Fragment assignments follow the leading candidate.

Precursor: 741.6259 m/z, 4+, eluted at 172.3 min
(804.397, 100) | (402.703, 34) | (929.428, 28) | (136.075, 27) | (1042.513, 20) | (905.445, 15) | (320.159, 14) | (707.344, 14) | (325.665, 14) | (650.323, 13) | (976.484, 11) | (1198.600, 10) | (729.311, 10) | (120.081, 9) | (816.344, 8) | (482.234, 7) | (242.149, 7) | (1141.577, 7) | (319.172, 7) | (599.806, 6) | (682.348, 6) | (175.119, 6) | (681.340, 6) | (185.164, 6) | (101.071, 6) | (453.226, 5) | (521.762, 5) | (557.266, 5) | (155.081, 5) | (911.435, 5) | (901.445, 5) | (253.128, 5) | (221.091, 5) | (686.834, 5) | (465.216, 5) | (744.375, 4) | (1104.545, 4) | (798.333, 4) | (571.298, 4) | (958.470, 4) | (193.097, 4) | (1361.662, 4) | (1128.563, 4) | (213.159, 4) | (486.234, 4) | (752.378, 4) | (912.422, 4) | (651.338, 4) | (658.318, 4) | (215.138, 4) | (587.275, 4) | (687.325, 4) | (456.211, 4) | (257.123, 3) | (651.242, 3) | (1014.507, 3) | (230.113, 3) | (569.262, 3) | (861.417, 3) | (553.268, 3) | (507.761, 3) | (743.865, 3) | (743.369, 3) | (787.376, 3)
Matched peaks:
- y1, 175.119
- y3, 319.172
- y4, 482.234
- y5, 553.268
- y6, 650.323
- y6++, 325.665
- y7, 707.344
- y8, 804.397
- y8++, 402.703
- y9, 905.445
- y9++, 453.226
- y10, 976.484
- y11, 1104.545
- y15++, 752.378
- b5, 557.266
- b7, 729.311
- b8, 816.344
- b9, 929.428
- b9++, 465.216
- b10, 1042.513
- b10++, 521.762
- b11, 1141.577
- b11++, 571.298
- b12, 1198.600
- b12++, 599.806
- b13, 1361.662
- b13++, 681.340
- y8-NH3, 787.376
- y10-H2O, 958.470
- y13-H2O++, 658.318
- y14-H2O++, 686.834
- y14-NH3++, 687.325
- y15-H2O++, 743.369
- y15-NH3++, 743.865
- b8-H2O, 798.333
- b9-H2O++, 456.211
- int PG, 155.081
- int IV-CO, 185.164
- int GY-CO, 193.097
- int IV, 213.159
- int GY, 221.091
- int TQ, 230.113
- int QQ, 257.123
- int VGY, 320.159
- int PGPAY, 486.234
- immonium Q, 101.071
- immonium Y, 136.075
Leading candidate: GERVDGN(deam)SLIVGYVIGTQQATPGPAYSGR
Conf.: confident
Modified residues: deamidation on N7 | Chemical formula: C128H203N37O44 | Calculated mass: 2962.4785 Da | Mass error: -1.3 ppm | Share of listed intensity explained: 86% | Taxon: Homo sapiens | Precursor neutral mass: 2962.474 Da

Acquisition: Biological source: Homo sapiens. Recorded for this sample: material: colorectal tissue, microdissected cells (FFPE); clinical group: cancer. Protease: trypsin. The fragmentation method was HCD.